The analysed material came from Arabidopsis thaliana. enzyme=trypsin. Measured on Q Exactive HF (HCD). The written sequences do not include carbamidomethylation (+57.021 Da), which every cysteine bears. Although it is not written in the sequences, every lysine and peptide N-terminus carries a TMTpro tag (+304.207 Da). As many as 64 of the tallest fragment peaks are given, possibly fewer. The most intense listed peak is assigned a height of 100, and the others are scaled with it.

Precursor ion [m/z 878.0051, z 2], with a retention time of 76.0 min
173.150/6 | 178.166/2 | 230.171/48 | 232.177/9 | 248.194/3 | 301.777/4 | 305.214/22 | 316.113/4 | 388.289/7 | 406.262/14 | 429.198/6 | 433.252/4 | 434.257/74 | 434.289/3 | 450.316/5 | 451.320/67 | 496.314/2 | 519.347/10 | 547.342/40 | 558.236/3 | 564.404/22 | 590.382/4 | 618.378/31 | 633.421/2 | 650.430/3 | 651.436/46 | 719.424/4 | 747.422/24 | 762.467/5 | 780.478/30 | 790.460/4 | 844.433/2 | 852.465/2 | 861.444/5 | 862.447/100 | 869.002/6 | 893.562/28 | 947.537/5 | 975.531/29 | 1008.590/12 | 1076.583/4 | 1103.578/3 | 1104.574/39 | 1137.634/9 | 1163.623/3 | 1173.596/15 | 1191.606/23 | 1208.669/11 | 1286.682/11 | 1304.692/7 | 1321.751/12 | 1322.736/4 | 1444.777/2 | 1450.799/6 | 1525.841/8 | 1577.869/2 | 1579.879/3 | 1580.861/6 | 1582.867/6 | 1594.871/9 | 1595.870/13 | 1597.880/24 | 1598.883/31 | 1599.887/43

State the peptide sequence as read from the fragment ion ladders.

The precursor appears at m/z 878.0051 with charge 2+; its neutral mass is 1753.996 Da.

y ladder, starting at 19.018 for water plus a proton, read from the C-terminus:
y1 451.320: +432.302 = K(+304.21)
y2 564.404: +113.084 = L/I
y3 651.436: +87.032 = S
y4 780.478: +129.042 = E
y5 893.562: +113.084 = L/I
y6 1008.590: +115.028 = D
y7 1137.634: +129.044 = E
y8 1208.669: +71.035 = A
y9 1321.751: +113.082 = L/I
Remainder from the last y ion to MH+: 433.25 = E with the terminal +304.21

With a proton (1.007) as the starting point, the b ladder from the N-terminus reads:
b1 434.257: +433.250 = E with the terminal +304.21
b2 547.342: +113.085 = L/I
b3 618.378: +71.036 = A
b4 747.422: +129.044 = E
b5 862.447: +115.025 = D
b6 975.531: +113.084 = L/I
b7 1104.574: +129.043 = E
b8 1191.606: +87.032 = S
b9 1304.692: +113.086 = L/I
Last b -> MH+ - H2O (whole peptide): 432.30 = K(+304.21)

Matched to ELAEDIESLK, 1753.996 Da calc. The steps do not tell L from I, so the letters chosen there are not shown by the ladders.

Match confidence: 99%
Identified fragments: {"305.214": "whole tag", "316.113": "internal AED", "406.262": "a1", "429.198": "internal LAED", "434.257": "b1", "434.289": "y1-NH3", "451.320": "y1", "519.347": "a2", "547.342": "b2", "564.404": "y2", "590.382": "a3", "618.378": "b3", "633.421": "y3-H2O", "651.436": "y3", "719.424": "a4", "747.422": "b4", "762.467": "y4-H2O", "780.478": "y4", "844.433": "b5-H2O", "862.447": "b5", "869.002": "p-H2O²⁺", "893.562": "y5", "947.537": "a6", "975.531": "b6", "1008.590": "y6", "1076.583": "a7", "1104.574": "b7", "1137.634": "y7", "1173.596": "b8-H2O", "1191.606": "b8", "1208.669": "y8", "1286.682": "b9-H2O", "1304.692": "b9", "1321.751": "y9"}